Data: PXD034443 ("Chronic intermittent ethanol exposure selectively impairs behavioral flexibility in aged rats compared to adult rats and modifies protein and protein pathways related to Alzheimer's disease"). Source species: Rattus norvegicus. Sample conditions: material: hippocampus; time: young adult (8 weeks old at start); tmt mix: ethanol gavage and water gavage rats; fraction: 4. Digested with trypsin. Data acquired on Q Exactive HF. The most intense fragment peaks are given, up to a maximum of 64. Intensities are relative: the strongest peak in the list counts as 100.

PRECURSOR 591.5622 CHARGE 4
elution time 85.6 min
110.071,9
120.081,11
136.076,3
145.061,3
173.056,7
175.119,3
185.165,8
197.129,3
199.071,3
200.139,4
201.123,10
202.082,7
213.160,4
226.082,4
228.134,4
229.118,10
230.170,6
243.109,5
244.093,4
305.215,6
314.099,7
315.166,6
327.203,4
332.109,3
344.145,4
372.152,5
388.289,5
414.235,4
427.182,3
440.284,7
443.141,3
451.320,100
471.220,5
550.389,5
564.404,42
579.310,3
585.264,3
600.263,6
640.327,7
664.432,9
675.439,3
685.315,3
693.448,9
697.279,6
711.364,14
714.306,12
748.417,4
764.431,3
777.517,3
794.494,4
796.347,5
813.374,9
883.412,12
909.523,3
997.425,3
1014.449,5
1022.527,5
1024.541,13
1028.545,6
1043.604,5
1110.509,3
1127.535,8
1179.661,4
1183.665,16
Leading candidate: VENQENVSNLVIDDTELK[TMTpro] - 99%
PTMs: a TMTpro tag on K18
Chemical formula: C94[13C]7H168N24[15N]2O38
Mass error: +0.4 ppm
Bonds covered: 13 of 17
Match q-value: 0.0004
Protein match: Adenylyl cyclase-associated protein 1 (Cap1, Q08163)
Protein positions: 330-347
Species: Rattus norvegicus
Measured neutral mass: 2362.220 Da
Stretches of unproven order: V1-E2, N3-Q4, S8-N9, V11-I12
Annotated peaks: 451.320 y1 | 564.404 y2 | 1024.541 y6 | 714.306 b6 | 229.118 b2 | 201.123 a2 | 813.374 b7 | 693.448 y3 | 185.165 int LV-CO | 1127.535 b10 | 202.082 int SN | 440.284 int NLVI | 314.099 int DDT-H2O | 315.166 a3 | 697.279 b6-NH3 | 305.215 intact tag | 600.263 b5 | 1014.449 b9 | 243.109 int NQ | 471.220 b4 | 796.347 b7-NH3 | 372.152 int ENQ | 200.139 int NL-CO | 226.082 int EN-H2O | 794.494 y4 | 244.093 int EN | 213.160 int LV | 414.235 int VSNL | 344.145 int IDD | 228.134 int NL | 327.203 int NLV | 997.425 b9-NH3 | 332.109 int DDT | 675.439 y3-H2O | 909.523 y5 | 1110.509 b10-NH3